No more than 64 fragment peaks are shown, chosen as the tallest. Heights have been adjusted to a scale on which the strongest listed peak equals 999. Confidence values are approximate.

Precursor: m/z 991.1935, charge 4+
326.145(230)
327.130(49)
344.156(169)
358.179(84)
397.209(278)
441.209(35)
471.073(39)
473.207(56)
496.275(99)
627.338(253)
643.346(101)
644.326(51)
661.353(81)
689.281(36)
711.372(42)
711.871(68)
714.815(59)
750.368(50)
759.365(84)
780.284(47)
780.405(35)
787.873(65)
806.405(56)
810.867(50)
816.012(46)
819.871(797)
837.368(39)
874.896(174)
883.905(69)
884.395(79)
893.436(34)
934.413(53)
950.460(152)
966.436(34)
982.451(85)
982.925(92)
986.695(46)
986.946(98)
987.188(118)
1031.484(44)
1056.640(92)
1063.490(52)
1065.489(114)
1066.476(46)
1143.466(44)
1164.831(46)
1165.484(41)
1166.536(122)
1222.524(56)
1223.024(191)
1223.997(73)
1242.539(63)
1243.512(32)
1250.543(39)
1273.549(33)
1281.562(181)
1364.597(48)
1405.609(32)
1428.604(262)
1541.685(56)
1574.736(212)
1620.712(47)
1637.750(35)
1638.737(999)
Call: VIEKDASEASKEETPSENGMNNGDHEVASEDGPSSVSK isolated at M+1, 35% / VIEKDASEASKEETPSENGMNN(+0.98)GDHEVASEDGPSSVSK, 10% / VIEKDASEASKEETPSEN(+0.98)GMNNGDHEVASEDGPSSVSK, 10%
Either deamidation, or the instrument picked a heavier isotope.
Precursor neutral mass: 3960.745 Da (M+1 peak)
Labelled peaks, assuming the first:
ion	m/z
y7-H2O	643.35
b12++	644.33
y7	661.35
b14-H2O++	750.37
b14++	759.37
parent-NH3++++	986.70
parent-NH3++++ M+1	986.95
parent-NH3++++ M+2	987.19
y11	1063.49
y23-NH3++	1165.48
y24++	1222.52
y24++ M+1	1223.02

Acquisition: Protein digestion was performed with trypsin. The instrument in this experiment was Q Exactive.